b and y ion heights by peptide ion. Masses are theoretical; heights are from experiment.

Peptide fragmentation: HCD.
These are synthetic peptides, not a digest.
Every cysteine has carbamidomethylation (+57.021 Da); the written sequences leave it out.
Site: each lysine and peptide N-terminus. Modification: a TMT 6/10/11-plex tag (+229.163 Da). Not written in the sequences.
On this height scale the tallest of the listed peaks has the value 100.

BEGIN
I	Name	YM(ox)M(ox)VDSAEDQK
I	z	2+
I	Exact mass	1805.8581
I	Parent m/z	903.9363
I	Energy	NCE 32
376.276:20 "y1"
393.234:28 "b1"
504.334:100 "y2"
540.269:10 "b2"
619.361:16 "y3"
687.304:2 "b3"
748.404:8 "y4"
786.373:3 "b4"
819.441:14 "y5"
901.400:10 "b5"
906.473:53 "y6"
988.432:1 "b6"
1021.500:18 "y7"
1120.568:10 "y8"
1188.511:3 "b8"
1267.604:3 "y9"
1303.538:13 "b9"
1414.639:2 "y10"
1431.597:2 "b10"
END

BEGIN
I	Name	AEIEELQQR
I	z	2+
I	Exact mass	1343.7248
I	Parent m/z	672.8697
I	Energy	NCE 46
175.119:80 "y1"
301.207:38 "b1"
303.178:12 "y2"
430.250:100 "b2"
431.236:15 "y3"
543.334:53 "b3"
544.320:29 "y4"
672.377:92 "b4"
673.363:30 "y5"
801.419:71 "b5"
802.405:21 "y6"
914.503:8 "b6"
915.489:12 "y7"
1044.532:4 "y8"
END

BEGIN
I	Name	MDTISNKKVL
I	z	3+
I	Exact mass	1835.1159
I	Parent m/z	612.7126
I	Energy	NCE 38
231.170:14 "y2"
361.211:34 "b1"
473.347:13 "y4^2+"
476.238:100 "b2"
530.368:13 "y5^2+"
573.884:34 "y6^2+"
577.285:30 "b3"
588.428:21 "y3"
624.855:25 "b7^2+"
630.426:25 "y7^2+"
680.950:96 "y8^2+"
690.369:25 "b4"
738.464:61 "y9^2+"
777.401:10 "b5"
803.484:8 "b8^2+"
891.444:8 "b6"
1146.761:10 "y6"
END

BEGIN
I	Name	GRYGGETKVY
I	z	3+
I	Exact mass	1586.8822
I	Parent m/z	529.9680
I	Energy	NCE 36
182.081:82 "y1"
222.150:71 "b2^2+"
281.150:31 "y2"
287.192:6 "b1"
303.682:8 "b3^2+"
332.192:10 "b4^2+"
360.703:18 "b5^2+"
425.224:100 "b6^2+"
443.293:6 "b2"
475.748:31 "b7^2+"
638.407:76 "y3"
651.356:4 "y9^2+"
654.377:33 "b8^2+"
663.378:6 "b4"
703.911:8 "b9^2+"
720.399:4 "b5"
739.455:80 "y4"
849.442:20 "b6"
925.519:18 "y6"
950.489:35 "b7"
982.541:25 "y7"
1145.604:20 "y8"
END

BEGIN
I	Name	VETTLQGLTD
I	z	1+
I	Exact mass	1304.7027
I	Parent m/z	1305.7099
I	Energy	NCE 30
235.092:3 "y2"
329.239:33 "b1"
458.281:49 "b2"
533.257:4 "y5"
559.329:41 "b3"
646.341:2 "y6"
660.377:92 "b4"
773.461:86 "b5"
901.519:100 "b6"
958.541:74 "b7"
1071.625:53 "b8"
1172.672:22 "b9"
END

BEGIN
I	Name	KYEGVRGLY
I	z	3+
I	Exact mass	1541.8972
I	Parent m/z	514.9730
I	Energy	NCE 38
182.081:100 "y1"
294.218:51 "b1^2+"
295.165:13 "y2"
375.749:21 "b2^2+"
440.271:72 "b3^2+"
468.781:97 "b4^2+"
508.288:13 "y4"
518.316:92 "b5^2+"
587.428:5 "b1"
596.366:8 "b6^2+"
607.356:5 "y5"
664.378:77 "y6"
793.420:28 "y7"
956.484:38 "y8"
END

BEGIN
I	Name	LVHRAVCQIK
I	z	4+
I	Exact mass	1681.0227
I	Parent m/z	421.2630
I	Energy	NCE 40
245.832:13 "b4^3+"
269.511:5 "b5^3+"
290.194:3 "b3^2+"
302.534:2 "b6^3+"
343.254:17 "b1"
355.878:1 "b7^3+"
368.245:30 "b4^2+"
376.276:100 "y1"
403.764:21 "b5^2+"
442.323:15 "b2"
453.298:21 "b6^2+"
489.360:14 "y2"
533.313:8 "b7^2+"
579.382:5 "b3"
597.342:6 "b8^2+"
END

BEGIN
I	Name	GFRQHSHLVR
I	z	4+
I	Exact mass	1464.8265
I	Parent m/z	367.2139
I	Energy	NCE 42
175.119:100 "y1"
262.669:9 "y4^2+"
274.187:50 "y2"
287.192:26 "b1"
295.684:38 "b3^2+"
359.714:9 "b4^2+"
387.271:53 "y3"
428.243:3 "b5^2+"
434.260:18 "b2"
524.330:12 "y4"
590.361:9 "b3"
611.362:6 "y5"
718.420:9 "b4"
END

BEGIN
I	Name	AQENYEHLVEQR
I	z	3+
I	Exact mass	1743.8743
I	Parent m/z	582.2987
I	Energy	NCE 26
175.119:9 "y1"
301.207:2 "b1"
303.178:31 "y2"
391.219:41 "y6^2+"
429.266:5 "b2"
432.220:15 "y3"
455.741:8 "y7^2+"
531.289:55 "y4"
537.272:24 "y8^2+"
551.262:100 "b7^2+"
558.308:15 "b3"
594.294:10 "y9^2+"
607.804:52 "b8^2+"
644.373:63 "y5"
657.338:23 "b9^2+"
672.351:40 "b4"
721.859:56 "b10^2+"
781.432:54 "y6"
785.889:8 "b11^2+"
835.415:25 "b5"
910.474:16 "y7"
964.457:65 "b6"
1073.537:3 "y8"
END

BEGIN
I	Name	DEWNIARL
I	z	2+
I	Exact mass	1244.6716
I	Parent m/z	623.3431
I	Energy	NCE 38
132.102:5 "y1"
288.203:11 "y2"
345.197:58 "b1"
359.240:15 "y3"
472.324:8 "y4"
474.240:56 "b2"
557.796:48 "b7^2+"
586.367:10 "y5"
660.319:28 "b3"
772.446:26 "y6"
774.362:100 "b4"
887.446:27 "b5"
901.489:37 "y7"
958.483:19 "b6"
END

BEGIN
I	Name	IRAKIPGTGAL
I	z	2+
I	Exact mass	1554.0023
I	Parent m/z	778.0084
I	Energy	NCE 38
132.102:8 "y1"
203.139:7 "y2"
260.160:3 "y3"
343.254:16 "b1"
499.355:17 "b2"
515.282:66 "y6"
520.871:62 "b5^2+"
569.397:15 "b6^2+"
570.393:7 "b3"
597.908:41 "b7^2+"
606.885:8 "y10^2+"
628.366:7 "y7"
648.432:42 "b8^2+"
676.943:100 "b9^2+"
712.461:77 "b10^2+"
927.650:12 "b4"
985.624:4 "y8"
1040.734:25 "b5"
1056.661:11 "y9"
1194.809:4 "b7"
1212.763:7 "y10"
1295.856:4 "b8"
END

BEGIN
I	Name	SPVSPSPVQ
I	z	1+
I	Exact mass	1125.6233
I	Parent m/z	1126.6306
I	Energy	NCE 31
147.076:7 "y1"
246.145:2 "y2"
317.202:39 "b1"
343.198:35 "y3"
414.255:3 "b2"
430.230:7 "y4"
513.323:51 "b3"
527.282:34 "y5"
600.355:100 "b4"
614.314:19 "y6"
697.408:3 "b5"
784.440:52 "b6"
810.436:31 "y8"
881.493:2 "b7"
980.561:25 "b8"
END

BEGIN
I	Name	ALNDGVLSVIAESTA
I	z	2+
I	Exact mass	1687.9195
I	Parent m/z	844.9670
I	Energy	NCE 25
191.103:16 "y2"
278.135:16 "y3"
407.177:11 "y4"
478.214:21 "y5"
591.298:16 "y6"
643.361:16 "b4"
700.383:11 "b5"
799.451:74 "b6"
912.535:58 "b7"
999.567:37 "b8"
1098.636:100 "b9"
1211.720:79 "b10"
1282.757:37 "b11"
1411.799:32 "b12"
END